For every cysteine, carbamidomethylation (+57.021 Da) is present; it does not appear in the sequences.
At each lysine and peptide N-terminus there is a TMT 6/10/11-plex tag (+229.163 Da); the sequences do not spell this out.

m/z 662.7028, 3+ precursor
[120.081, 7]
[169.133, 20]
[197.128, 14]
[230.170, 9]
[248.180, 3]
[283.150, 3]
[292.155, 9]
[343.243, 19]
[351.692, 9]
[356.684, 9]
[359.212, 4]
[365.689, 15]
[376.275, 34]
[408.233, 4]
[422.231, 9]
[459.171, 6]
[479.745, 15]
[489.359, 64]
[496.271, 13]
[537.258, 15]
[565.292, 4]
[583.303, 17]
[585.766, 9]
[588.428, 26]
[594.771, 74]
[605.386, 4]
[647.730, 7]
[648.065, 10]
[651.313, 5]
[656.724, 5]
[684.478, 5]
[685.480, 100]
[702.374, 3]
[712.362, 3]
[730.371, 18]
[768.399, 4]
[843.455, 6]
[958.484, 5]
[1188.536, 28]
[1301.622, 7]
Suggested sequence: EHSFLDDDLPVIK
Match probability: 0.99
Next best: none
Modified residues: only the fixed ones
Formula: C85[13C]8H146N18[15N]2O27
Monoisotopic mass: 1985.0875 Da
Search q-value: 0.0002
Protein: Cyclin dependent-like protein (CTHT_0002560, G0RZD3)
Organism: Chaetomium thermophilum
Observed mass: 1985.087 Da
Identified fragments: 120.081 immonium F, 169.133 internal-PV-CO, 197.128 internal-PV, 230.170 tag ion, 283.150 b(3)-H2O²⁺, 292.155 b(3)²⁺, 343.243 y(4)²⁺, 356.684 b(4)-H2O²⁺, 359.212 b(1), 365.689 b(4)²⁺, 376.275 y(1), 422.231 b(5)²⁺, 459.171 internal-LDDD, 479.745 b(6)²⁺, 489.359 y(2), 496.271 b(2), 537.258 b(7)²⁺, 565.292 b(3)-H2O, 583.303 b(3), 585.766 b(8)-H2O²⁺, 588.428 y(3), 594.771 b(8)²⁺, 651.313 b(9)²⁺, 685.480 y(4), 702.374 a(4), 712.362 b(4)-H2O, 730.371 b(4), 843.455 b(5), 958.484 b(6), 1188.536 b(8), 1301.622 b(9)

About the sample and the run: Organism(s): Thermochaetoides thermophila. Sample conditions: strain: CGMCC 3.17990; material: mycelium; medium: CCM medium; time: 3 days growth; temperature: 30, 50 and 55 °C mixed in one TMT set; fraction: 9. Digestion protease: trypsin. Tandem mass spectra were obtained on Q Exactive Plus by means of HCD fragmentation.